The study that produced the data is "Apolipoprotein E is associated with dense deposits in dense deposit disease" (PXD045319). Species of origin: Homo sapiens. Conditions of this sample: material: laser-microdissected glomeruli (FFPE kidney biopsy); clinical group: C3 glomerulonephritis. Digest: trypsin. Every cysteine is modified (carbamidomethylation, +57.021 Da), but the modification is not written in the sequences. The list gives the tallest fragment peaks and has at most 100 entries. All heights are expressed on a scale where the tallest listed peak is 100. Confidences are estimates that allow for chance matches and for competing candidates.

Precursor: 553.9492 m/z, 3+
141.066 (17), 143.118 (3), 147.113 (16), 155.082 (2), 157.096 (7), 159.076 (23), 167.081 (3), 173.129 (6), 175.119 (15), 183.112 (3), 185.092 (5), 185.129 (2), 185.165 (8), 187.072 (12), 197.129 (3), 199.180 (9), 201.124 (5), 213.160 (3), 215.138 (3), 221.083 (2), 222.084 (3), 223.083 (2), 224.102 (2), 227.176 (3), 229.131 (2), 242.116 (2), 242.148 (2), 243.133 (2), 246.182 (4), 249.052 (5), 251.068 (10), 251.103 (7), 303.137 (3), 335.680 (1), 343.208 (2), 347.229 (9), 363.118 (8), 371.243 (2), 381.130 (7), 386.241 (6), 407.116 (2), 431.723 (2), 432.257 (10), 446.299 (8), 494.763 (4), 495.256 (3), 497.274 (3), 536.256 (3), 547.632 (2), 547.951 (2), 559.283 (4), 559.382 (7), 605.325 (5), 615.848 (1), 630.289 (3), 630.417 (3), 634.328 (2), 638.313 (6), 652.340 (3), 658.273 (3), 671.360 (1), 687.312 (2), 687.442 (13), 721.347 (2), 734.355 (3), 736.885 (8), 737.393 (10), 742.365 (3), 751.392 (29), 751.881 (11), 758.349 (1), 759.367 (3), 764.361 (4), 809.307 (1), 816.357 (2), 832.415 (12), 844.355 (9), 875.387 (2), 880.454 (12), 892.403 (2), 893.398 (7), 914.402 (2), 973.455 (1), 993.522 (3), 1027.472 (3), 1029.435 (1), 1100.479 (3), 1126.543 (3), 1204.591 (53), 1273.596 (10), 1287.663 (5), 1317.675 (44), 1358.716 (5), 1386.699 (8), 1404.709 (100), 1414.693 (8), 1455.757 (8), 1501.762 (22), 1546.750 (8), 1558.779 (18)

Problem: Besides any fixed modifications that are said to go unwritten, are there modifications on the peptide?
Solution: No reportable modification.

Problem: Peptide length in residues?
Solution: It contains 16 residues.

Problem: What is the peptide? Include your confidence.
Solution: TGPSLSERPTSDSVAR (firm)

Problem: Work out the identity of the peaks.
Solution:
141.066 → b(2)-H2O
155.082 → GP internal
157.096 → PS-CO internal
159.076 → b(2)
167.081 → PS-H2O internal
173.129 → SL-CO internal
175.119 → y(1)
183.112 → SL-H2O internal
185.092 → PS internal
201.124 → SL internal
229.131 → y(2)-NH3
432.257 → y(4)
494.763 → y(9)²⁺
547.951 → precursor-H2O³⁺
559.283 → y(10)²⁺
734.355 → b(15)-H2O²⁺
751.392 → y(14)²⁺
832.415 → y(8)
1204.591 → y(11)
1317.675 → y(12)
1386.699 → y(13)-H2O
1404.709 → y(13)
1414.693 → b(14)
1501.762 → y(14)
1558.779 → y(15)

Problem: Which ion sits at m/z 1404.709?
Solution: The m/z 1404.709 peak is y(13), meaning the last 13 residues (SLSERPTSDSVAR), charge 1+.

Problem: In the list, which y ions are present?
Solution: y1, y4, y8, y9, y10, y11, y12, y13, y14 and y15.

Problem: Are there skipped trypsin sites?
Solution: No, none.

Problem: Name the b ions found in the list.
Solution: b2 and b14.